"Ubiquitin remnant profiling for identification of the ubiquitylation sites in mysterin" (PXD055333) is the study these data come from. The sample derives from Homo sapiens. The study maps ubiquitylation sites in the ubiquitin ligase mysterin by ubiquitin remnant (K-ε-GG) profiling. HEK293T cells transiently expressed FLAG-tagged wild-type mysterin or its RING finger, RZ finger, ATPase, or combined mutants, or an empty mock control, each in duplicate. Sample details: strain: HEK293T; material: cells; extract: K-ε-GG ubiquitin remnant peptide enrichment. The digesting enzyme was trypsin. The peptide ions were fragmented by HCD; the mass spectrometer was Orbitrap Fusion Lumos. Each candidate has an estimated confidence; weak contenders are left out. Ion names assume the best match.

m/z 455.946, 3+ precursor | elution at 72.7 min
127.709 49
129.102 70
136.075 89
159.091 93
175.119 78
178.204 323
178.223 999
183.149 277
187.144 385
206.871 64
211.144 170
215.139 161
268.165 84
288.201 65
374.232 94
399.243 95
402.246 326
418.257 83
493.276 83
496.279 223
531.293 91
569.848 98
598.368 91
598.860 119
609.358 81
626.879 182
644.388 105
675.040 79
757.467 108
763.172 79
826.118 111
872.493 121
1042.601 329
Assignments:
175.119 y1 +R
288.201 y2 +L
402.246 y3 +N
644.388 y4 +K(gg)
757.467 y5 +L
872.493 y6 +D
1042.601 y8 +GL
626.879 y10(2+) +PL
211.144 b2 +IP
609.358 b6
183.149 a2
268.165 internal PLG
496.279 internal PLGLD
Sequence: IPLGLDLK(gg)NLR, high
PTMs: a diglycine remnant of ubiquitin on K8; Formula: C61H108N18O17; Monoisotopic mass: 1364.8140 Da; Backbone bonds with an ion: 9 of 10; Source protein: SURP and G-patch domain-containing protein 2 (SUGP2, Q8IX01); Location: 298-308; Species: Homo sapiens; Neutral mass: 1364.816 Da